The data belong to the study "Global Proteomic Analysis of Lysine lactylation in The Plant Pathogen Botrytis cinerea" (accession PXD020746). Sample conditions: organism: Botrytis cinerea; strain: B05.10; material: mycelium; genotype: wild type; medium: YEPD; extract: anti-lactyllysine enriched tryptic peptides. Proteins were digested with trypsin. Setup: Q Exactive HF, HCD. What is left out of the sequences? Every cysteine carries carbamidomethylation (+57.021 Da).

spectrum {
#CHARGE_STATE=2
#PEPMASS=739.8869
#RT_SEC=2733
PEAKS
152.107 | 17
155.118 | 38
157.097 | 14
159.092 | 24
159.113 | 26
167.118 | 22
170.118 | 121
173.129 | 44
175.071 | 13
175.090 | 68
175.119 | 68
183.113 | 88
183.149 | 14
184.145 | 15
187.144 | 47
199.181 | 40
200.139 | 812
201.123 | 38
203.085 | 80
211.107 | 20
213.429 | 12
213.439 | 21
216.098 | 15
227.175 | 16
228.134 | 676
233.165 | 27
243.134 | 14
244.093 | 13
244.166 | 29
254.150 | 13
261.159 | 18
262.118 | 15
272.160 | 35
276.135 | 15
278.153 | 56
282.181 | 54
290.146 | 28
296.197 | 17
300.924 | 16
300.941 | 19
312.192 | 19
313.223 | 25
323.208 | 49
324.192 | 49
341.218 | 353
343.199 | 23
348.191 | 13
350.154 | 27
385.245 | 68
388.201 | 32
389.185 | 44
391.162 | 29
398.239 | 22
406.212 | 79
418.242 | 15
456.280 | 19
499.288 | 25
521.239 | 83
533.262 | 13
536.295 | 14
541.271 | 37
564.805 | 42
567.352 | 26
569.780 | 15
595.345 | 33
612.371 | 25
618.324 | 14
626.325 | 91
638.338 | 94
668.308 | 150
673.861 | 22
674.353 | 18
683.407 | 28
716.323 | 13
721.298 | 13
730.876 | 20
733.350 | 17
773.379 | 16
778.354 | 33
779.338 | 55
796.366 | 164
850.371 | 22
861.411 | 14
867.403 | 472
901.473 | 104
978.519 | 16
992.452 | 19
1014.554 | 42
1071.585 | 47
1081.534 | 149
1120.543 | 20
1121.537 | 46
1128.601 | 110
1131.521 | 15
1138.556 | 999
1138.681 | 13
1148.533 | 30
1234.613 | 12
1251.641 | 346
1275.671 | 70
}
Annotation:
278.153,y2 +MK
406.212,y3 +Q
521.239,y4 +D
668.308,y5 +F
796.366,y6 +Q
867.403,y7 +A
1081.534,y8 +K(hib)
541.271,y8(2+)
1138.556,y9 +G
569.780,y9(2+)
1251.641,y10 +I
626.325,y10(2+)
228.134,b2 +NL
341.218,b3 +I
398.239,b4 +G
612.371,b5 +K(hib)
683.407,b6 +A
388.201,y3-H2O
389.185,y3-NH3
778.354,y6-H2O
779.338,y6-NH3
850.371,y7-NH3
1120.543,y9-H2O
1121.537,y9-NH3
1234.613,y10-NH3
673.861,y11-H2O(2+)
674.353,y11-NH3(2+)
211.107,b2-NH3
323.208,b3-H2O
324.192,b3-NH3
595.345,b5-NH3
200.139,a2
313.223,a3
730.876,prec-H2O(2+)
199.181,int. LI-CO
216.098,int. DQ-CO
227.175,int. LI
244.093,int. DQ
244.166,int. GK(hib)-CO
272.160,int. GK(hib)
276.135,int. QF
343.199,int. GK(hib)A
385.245,int. IGK(hib)
391.162,int. QFD
456.280,int. IGK(hib)A
Sequences that fit:
* NLIGK(hib)AQFDQMK [probable]
Modified residues: hydroxyisobutyrylation on K5 | Elemental formula: C65H107N17O20S | Mass error: -0.4 ppm | Matched intensity: 74% | Bond coverage: 9 of 11 | Observed mass: 1477.759 Da | Residues whose order the peaks leave open: N1-L2, M11-K12